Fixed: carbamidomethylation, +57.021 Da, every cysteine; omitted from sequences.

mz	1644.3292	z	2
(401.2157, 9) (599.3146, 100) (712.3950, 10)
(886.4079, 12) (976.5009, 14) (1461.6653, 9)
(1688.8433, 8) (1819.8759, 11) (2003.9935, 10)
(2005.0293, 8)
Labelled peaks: 401.2157 y3 | 599.3146 y5 | 712.3950 y6 | 886.4079 b9 | 976.5009 y8 | 1688.8433 y15 | 1819.8759 y16 | 2003.9935 y18
Suggested sequence: LALEGDTGELGEVAIMNLADALDTYIPTPER
Conf.: 90%
Runners-up: none close
Modifications: none; Theoretical neutral mass: 3286.6279 Da; Share of listed intensity explained: 91%; Backbone bonds with an ion: 8 of 30; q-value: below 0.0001; Measured neutral mass: 3286.644 Da; Residues whose order the peaks leave open: L1-E9, L10-V13, A14-I15, N17-D23, T24-Y25, P27-T28, P29-R31

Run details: Sample organism: Burkholderia sp. H5.7(2011). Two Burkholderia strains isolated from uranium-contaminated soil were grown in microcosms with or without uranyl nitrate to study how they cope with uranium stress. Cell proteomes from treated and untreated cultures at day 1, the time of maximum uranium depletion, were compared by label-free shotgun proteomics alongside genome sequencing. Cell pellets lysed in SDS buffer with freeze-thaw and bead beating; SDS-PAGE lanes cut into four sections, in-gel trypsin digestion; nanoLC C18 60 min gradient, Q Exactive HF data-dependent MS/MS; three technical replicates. Recorded for this sample: strain: SRS-46; genome: SAMN08567954; material: cells; treatment: untreated (no uranium); dose: 0 µM uranium; time: 1 day; medium: 4 M medium with 0.04% yeast extract. Proteins were digested with trypsin.